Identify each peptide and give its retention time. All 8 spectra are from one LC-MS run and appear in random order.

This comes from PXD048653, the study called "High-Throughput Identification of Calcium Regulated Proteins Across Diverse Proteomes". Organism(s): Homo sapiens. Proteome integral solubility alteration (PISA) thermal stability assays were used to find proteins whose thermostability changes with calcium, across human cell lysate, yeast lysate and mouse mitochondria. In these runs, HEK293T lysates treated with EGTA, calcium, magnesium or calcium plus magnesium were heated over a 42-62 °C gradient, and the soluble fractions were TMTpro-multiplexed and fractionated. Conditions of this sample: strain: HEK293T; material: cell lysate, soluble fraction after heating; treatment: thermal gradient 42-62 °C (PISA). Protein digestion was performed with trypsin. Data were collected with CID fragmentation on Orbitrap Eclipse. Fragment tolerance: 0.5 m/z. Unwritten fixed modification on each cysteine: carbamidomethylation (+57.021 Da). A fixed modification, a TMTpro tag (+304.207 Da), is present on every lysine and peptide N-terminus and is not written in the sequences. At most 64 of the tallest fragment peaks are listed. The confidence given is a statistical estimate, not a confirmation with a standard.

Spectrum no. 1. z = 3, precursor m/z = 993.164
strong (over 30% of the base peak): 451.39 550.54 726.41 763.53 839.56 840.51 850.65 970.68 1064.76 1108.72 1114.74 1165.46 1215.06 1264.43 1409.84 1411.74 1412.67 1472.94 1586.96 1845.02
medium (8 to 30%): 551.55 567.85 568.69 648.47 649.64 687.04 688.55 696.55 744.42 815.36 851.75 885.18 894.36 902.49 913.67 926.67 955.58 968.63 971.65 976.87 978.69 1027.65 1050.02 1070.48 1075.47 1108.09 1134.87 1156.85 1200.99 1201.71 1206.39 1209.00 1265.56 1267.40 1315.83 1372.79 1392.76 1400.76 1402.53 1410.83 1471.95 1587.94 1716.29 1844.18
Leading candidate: FCNIMGSSNGVDQEHFSNVVK (0.99)
Annotated peaks: 451.39 [y1], 550.54 [y2], 551.55 [y2 M+1], 649.64 [y3], 687.04 [b10++], 696.55 [y9++], 726.41 [b3], 763.53 [y4], 839.56 [b4], 840.51 [b4 M+1], 850.65 [y5], 851.75 [y5 M+1], 913.67 [b14-H2O++], 970.68 [b5], 971.65 [b5 M+1], 1027.65 [b6], 1064.76 [b16++], 1070.48 [y17++], 1108.09 [b17++], 1114.74 [b7], 1134.87 [y7], 1165.46 [b18++], 1201.71 [b8], 1264.43 [b20++], 1315.83 [b9], 1372.79 [b10], 1471.95 [b11], 1586.96 [b12], 1587.94 [b12 M+1]
Eluted at 103.5 min

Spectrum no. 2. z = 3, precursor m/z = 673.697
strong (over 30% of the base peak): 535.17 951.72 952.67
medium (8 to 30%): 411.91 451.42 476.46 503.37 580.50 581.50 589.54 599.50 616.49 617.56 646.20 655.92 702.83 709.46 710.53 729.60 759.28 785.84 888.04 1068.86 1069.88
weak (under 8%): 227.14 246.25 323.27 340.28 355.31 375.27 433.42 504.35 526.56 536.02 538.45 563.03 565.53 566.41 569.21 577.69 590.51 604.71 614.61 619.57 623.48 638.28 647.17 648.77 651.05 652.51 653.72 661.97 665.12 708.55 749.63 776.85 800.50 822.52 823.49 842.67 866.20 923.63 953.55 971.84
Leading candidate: GAM[Oxidation]ELEPELLLQEAR (0.99)
Annotated peaks: 246.25 [y2], 375.27 [y3], 411.91 [b5++], 433.42 [b2], 476.46 [b6++], 503.37 [y4], 504.35 [y4 M+1], 535.17 [y9++], 580.50 [b3 or b8-H2O++], 589.54 [b8++], 599.50 [y10++ or y5-NH3], 616.49 [y5], 646.20 [b9++], 655.92 [y11++], 702.83 [b10++], 709.46 [b4], 710.53 [b4 M+1], 729.60 [y6], 759.28 [b11++], 822.52 [b5], 842.67 [y7], 951.72 [b6], 952.67 [b6 M+1], 971.84 [y8], 1068.86 [y9], 1069.88 [y9 M+1]
Eluted at 123.3 min

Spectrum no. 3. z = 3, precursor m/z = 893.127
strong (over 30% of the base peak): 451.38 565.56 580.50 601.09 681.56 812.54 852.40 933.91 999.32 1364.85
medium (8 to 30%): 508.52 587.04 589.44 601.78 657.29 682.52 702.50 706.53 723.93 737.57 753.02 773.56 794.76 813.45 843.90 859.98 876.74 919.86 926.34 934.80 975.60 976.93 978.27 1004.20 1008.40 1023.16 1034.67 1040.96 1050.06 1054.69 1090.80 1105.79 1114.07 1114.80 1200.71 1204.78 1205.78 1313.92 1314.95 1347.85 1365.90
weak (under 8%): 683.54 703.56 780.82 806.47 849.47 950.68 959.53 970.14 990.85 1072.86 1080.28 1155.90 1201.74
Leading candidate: FHLALENAICNDYMTEK (0.99)
Annotated peaks: 451.38 [y1], 508.52 [b6++], 565.56 [b7++], 580.50 [y2], 589.44 [b2], 601.09 [b8++], 681.56 [y3], 682.52 [y3 M+1], 702.50 [b3], 737.57 [b10++], 773.56 [b4], 794.76 [b11++], 812.54 [y4], 813.45 [y4 M+1], 852.40 [b12++], 933.91 [b13++], 975.60 [y5], 999.32 [b14++], 1200.71 [b8], 1201.74 [b8 M+1], 1204.78 [y7], 1205.78 [y7 M+1], 1313.92 [b9], 1364.85 [y8], 1365.90 [y8 M+1]
Eluted at 135.4 min

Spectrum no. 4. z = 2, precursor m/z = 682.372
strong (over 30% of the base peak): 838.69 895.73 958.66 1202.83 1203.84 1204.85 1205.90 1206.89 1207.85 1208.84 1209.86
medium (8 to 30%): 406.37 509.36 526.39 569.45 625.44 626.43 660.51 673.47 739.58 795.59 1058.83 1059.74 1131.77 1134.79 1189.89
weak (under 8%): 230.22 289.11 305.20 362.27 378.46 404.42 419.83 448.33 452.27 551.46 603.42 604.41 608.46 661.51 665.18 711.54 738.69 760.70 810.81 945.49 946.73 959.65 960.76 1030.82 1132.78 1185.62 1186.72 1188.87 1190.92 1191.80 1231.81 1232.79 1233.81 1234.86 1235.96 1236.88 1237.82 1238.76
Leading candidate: TYGLVGYMR (0.99)
Annotated peaks: 378.46 [a1], 406.37 [b1], 452.27 [y3-NH3], 509.36 [y4-NH3], 526.39 [y4], 551.46 [b2-H2O], 569.45 [b2], 625.44 [y5], 673.47 [precursor-H2O++], 738.69 [y6], 739.58 [b4], 795.59 [y7], 838.69 [b5], 895.73 [b6], 958.66 [y8], 959.65 [y8 M+1], 1030.82 [a7], 1058.83 [b7], 1059.74 [b7 M+1], 1189.89 [b8], 1190.92 [b8 M+1]
Eluted at 68.9 min

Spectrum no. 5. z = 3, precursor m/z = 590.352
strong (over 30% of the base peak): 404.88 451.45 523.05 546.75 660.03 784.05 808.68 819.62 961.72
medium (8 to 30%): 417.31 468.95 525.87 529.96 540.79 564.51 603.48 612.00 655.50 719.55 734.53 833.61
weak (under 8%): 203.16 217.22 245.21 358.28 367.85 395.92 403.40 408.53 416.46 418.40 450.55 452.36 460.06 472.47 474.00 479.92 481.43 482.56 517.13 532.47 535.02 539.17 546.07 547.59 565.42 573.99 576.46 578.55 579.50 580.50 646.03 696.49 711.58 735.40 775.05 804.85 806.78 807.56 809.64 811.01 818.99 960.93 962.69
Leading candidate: INSDVQPFIK (0.99)
Annotated peaks: 404.88 [y4++], 417.31 [b5++], 451.45 [y1], 452.36 [y1 M+1], 468.95 [y5++], 481.43 [b6++], 529.96 [b7++], 532.47 [b2], 564.51 [y2], 565.42 [y2 M+1], 603.48 [b8++], 660.03 [b9++], 711.58 [y3], 734.53 [b4], 735.40 [b4 M+1], 808.68 [y4], 809.64 [y4 M+1], 833.61 [b5], 961.72 [b6], 962.69 [b6 M+1]
Eluted at 90.6 min

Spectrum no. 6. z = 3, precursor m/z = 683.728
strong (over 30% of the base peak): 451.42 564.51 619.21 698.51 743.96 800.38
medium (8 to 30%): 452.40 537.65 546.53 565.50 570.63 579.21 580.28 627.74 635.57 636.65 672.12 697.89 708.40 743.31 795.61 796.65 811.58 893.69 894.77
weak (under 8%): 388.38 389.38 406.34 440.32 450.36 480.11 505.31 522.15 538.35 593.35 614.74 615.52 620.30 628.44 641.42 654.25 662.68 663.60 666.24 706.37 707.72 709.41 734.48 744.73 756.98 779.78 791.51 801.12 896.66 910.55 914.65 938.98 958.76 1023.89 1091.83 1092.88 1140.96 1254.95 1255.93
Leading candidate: LLTFNPTYCALK (0.99)
Annotated peaks: 451.42 [y1], 452.40 [y1 M+1], 537.65 [b7-H2O++], 546.53 [y2-H2O or b7++], 564.51 [y2], 565.50 [y2 M+1], 579.21 [y7++], 619.21 [b8-H2O++], 635.57 [y3], 734.48 [b10-H2O++], 743.31 [b10++], 795.61 [y4], 796.65 [y4 M+1], 800.38 [b11++], 893.69 [b5], 894.77 [b5 M+1], 958.76 [y5], 1091.83 [b7], 1254.95 [b8]
Eluted at 143.5 min

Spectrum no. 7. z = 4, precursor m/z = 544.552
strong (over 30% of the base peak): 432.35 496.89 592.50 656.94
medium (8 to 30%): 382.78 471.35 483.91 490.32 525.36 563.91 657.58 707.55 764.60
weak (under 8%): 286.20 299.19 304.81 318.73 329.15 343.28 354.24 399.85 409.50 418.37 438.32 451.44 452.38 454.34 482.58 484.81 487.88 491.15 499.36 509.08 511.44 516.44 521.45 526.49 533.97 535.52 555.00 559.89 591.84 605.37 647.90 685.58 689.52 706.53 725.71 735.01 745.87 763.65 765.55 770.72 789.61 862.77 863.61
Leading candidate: FSPAGVEGCPALPHK (0.99)
Annotated peaks: 343.28 [y3++], 382.78 [b5++], 399.85 [y4++], 432.35 [b6++ or y9-H2O+++], 452.38 [b1], 471.35 [y10+++], 483.91 [y6++], 487.88 [b7-H2O++], 496.89 [b7++], 521.45 [b2-H2O], 525.36 [b8++], 563.91 [y7++], 592.50 [y8++], 605.37 [b9++], 656.94 [y9++], 685.58 [y3], 706.53 [y10++], 707.55 [b4], 735.01 [y11++], 764.60 [b5], 765.55 [b5 M+1], 863.61 [b6]
Eluted at 75.1 min

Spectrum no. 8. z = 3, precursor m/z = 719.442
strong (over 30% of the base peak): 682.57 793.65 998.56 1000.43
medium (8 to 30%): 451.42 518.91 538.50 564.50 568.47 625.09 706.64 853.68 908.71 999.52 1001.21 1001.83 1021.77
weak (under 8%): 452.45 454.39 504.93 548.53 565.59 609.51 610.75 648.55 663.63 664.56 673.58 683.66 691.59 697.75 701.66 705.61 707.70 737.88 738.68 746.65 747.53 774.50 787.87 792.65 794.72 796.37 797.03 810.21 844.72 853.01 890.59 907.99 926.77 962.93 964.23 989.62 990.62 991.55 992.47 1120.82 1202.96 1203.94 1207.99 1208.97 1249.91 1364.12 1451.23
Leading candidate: GKIEVLDSPASK (0.99)
Annotated peaks: 451.42 [y1], 452.45 [y1 M+1], 518.91 [b4++], 538.50 [y2], 568.47 [b5++], 609.51 [y3], 625.09 [b6++], 706.64 [y4], 707.70 [y4 M+1], 793.65 [y5], 810.21 [b10++], 853.68 [b11++], 908.71 [y6], 1021.77 [y7], 1120.82 [y8], 1249.91 [y9], 1364.12 [b7]
Eluted at 61.7 min